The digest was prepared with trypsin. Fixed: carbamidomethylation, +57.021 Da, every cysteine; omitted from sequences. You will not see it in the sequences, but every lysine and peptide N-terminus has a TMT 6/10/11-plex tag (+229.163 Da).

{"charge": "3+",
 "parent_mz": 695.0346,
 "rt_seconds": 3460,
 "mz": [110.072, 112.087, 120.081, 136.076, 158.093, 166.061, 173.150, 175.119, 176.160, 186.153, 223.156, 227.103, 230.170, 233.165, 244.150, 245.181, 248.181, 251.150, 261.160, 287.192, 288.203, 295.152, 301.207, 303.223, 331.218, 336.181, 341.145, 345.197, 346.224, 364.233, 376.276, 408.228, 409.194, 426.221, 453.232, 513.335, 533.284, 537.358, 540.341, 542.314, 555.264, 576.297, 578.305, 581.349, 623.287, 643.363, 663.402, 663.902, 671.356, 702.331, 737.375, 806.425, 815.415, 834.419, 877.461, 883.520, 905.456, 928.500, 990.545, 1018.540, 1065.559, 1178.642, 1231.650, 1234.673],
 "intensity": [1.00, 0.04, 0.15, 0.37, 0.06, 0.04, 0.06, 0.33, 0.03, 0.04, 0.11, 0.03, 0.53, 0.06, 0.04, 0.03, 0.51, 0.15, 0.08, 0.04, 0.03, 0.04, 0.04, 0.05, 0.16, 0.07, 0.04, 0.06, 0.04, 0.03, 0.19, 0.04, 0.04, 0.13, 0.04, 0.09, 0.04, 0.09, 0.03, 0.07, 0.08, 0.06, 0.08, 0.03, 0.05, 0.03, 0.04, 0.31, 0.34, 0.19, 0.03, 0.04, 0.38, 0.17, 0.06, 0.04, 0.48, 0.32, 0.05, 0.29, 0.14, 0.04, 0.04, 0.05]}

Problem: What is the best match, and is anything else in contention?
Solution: TPNEYAIHLLFEGGHR 0.99

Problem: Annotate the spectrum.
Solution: 175.119 (y1), 426.221 (y4), 555.264 (y5), 702.331 (y6), 815.415 (y7), 928.500 (y8), 1065.559 (y9), 533.284 (y9++), 1178.642 (y10), 331.218 (b1), 542.314 (b3), 671.356 (b4), 834.419 (b5), 905.456 (b6), 1018.540 (b7), 578.305 (b8++), 158.093 (y1-NH3), 295.152 (y2-NH3), 409.194 (y4-NH3), 877.461 (b14-H2O++), 303.223 (a1), 643.363 (a4), 806.425 (a5), 990.545 (a7), 223.156 (int(IH-CO)), 233.165 (int(LF-CO)), 251.150 (int(IH)), 261.160 (int(LF)), 341.145 (int(PNE)), 364.233 (int(IHL)), 110.072 (immonium H), 112.087 (immonium R-NH3), 120.081 (immonium F), 136.076 (immonium Y), 230.170 (cleaved tag)

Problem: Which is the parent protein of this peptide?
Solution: Uncharacterized protein (Synpcc7942_2395, Q31KJ4), residues 4 to 19.